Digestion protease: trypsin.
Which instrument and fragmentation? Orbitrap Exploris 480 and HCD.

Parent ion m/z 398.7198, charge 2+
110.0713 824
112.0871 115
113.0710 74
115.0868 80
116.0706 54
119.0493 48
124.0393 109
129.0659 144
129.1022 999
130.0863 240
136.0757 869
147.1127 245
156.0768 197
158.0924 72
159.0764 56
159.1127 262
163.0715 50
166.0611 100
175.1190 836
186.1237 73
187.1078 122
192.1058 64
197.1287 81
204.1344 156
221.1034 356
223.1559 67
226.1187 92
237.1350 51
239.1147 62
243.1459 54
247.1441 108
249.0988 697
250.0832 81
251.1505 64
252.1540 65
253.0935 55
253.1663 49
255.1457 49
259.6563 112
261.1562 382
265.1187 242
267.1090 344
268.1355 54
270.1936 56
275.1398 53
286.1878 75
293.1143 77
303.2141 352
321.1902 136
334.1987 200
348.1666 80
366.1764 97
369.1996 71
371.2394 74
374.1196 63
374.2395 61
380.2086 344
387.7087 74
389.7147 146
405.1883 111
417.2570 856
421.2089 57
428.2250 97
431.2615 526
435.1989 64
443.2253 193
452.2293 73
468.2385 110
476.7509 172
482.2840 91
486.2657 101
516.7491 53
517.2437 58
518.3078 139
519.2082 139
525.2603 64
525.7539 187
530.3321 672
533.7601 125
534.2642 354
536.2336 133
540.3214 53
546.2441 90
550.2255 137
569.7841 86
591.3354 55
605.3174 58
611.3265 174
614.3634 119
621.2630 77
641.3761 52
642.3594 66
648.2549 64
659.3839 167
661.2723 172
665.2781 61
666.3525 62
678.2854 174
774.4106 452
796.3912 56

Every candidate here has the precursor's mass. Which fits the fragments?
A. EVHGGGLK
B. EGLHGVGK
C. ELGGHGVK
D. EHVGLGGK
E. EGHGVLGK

Best fit: D
The b and y ion matches total 5 for A, 3 for B, 2 for C, 9 for D and 3 for E.

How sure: 0.99
Fragment matches: 110.0713: imm(H); 129.1022: y1-H2O+; 130.0863: y1-NH3+; 147.1127: y1+; 186.1237: y2-H2O+; 187.1078: y2-NH3+; 204.1344: y2+; 239.1147: a2+; 243.1459: y3-H2O+; 249.0988: b2-H2O+; 261.1562: y3+; 267.1090: b2+; 334.1987: y7++; 348.1666: b3-H2O+; 366.1764: b3+; 374.2395: y4+; 389.7147: p-H2O++; 405.1883: b4-H2O+; 431.2615: y5+; 530.3321: y6+